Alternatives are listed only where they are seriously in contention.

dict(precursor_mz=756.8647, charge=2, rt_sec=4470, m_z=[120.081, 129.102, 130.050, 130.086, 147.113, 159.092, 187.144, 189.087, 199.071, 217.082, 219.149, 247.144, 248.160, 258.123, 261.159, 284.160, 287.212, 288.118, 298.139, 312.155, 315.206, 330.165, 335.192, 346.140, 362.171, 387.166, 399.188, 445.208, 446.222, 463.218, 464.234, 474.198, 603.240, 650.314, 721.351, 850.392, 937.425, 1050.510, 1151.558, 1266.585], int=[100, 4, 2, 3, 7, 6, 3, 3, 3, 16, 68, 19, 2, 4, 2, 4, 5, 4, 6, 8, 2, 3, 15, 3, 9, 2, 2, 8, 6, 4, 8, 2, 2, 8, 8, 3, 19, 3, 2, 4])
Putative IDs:
1. FVDTISEAWESTK: 0.99
Mods: none
Precursor mass error: +0.3 ppm
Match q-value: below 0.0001
Neutral mass: 1511.715 Da
Stretches of unproven order: F1-V2
Interpreted peaks: imm F 120.08 | a2 219.15 | b2 247.14 | y8 937.43 | internal DT 217.08 | y3 335.19 | b3 362.17 | y6 721.35 | y5 650.31 | b4-18 445.21 | y4 464.23 | internal DTI-18 312.16 | y1 147.11 | y4-18 446.22 | imm W 159.09 | y1-18 129.10 | internal SEA 288.12 | internal AW 258.12 | b4 463.22 | y11 1266.59 | internal DT-18 199.07 | y1-17 130.09 | internal ST 189.09 | y7 850.39 | y9 1050.51 | internal DTI 330.17 | internal EAW 387.17 | y2 248.16 | internal SEAW 474.20 | y10 1151.56

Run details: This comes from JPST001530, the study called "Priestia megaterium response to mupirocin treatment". organism=Priestia megaterium NBRC 15308 = ATCC 14581. Experimental condition: strain: NBRC 15308 (ATCC 14581). Digestion enzyme: trypsin. Source instrument: Q Exactive.